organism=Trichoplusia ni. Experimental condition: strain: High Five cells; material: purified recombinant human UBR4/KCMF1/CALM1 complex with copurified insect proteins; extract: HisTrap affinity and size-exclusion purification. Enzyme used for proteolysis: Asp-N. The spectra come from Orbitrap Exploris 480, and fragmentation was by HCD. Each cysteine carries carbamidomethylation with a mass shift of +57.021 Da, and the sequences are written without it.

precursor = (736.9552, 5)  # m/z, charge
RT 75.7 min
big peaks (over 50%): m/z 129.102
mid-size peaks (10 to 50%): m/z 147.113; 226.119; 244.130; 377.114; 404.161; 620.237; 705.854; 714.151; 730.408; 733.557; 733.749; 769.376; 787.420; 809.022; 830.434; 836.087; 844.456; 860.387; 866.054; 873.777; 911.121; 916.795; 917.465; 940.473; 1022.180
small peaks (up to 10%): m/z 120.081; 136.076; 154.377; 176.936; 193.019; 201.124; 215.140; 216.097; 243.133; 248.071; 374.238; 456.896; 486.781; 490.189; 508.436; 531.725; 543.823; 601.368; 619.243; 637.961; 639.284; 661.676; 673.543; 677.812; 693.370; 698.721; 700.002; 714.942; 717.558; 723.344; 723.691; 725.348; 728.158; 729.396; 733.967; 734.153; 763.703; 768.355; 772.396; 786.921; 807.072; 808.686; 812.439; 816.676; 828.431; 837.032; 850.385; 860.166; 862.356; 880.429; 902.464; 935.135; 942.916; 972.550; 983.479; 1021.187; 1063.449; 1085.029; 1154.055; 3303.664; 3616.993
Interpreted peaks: 147.113 is y1 +K | 374.238 is y3 +NI | 601.368 is y5 +IN | 730.408 is y6 +E | 844.456 is y7 +N | 972.550 is y8 +K | 486.781 is y8^2 | 786.921 is y14^2 | 830.434 is y15^2 +S | 661.676 is y18^3 +GEH | 700.002 is y19^3 +N(deam) | 1085.029 is y20^2 +A | 723.691 is y20^3 | 769.376 is y21^3 +H | 807.072 is y22^3 +L | 836.087 is y23^3 +S | 873.777 is y24^3 +L | 916.795 is y25^3 +E | 940.473 is y26^3 +A | 983.479 is y27^3 +E | 1021.187 is y28^3 +L | 244.130 is b2 +DK | 404.161 is b3 +C | 620.237 is b5 +SE | 862.356 is b7 +LE | 531.725 is b9^2 +AE | 942.916 is b17^2 | 808.686 is b22^3 | 866.054 is b24^3 +TA | 129.102 is y1-18 | 226.119 is b2-18 | 733.557 is precursor-17^5 | 377.114 is int(CSE) | 787.420 is y14^2 iso1 | 809.022 is b22^3 iso1
Matches:
  DKCSELEAELSLHAN(deam)GEHSNSNTALKNEINNIK (confidence 0.90)
Mods: deamidation on N15; Molecular formula: C151H246N46O59S; Theoretical neutral mass: 3679.7384 Da; Protein match: Nucleoprotein TPR (LOC113495827, A0A7E5VQQ7); Location: 1021-1053; Protein's organism: Trichoplusia ni; Observed mass: 3679.740 Da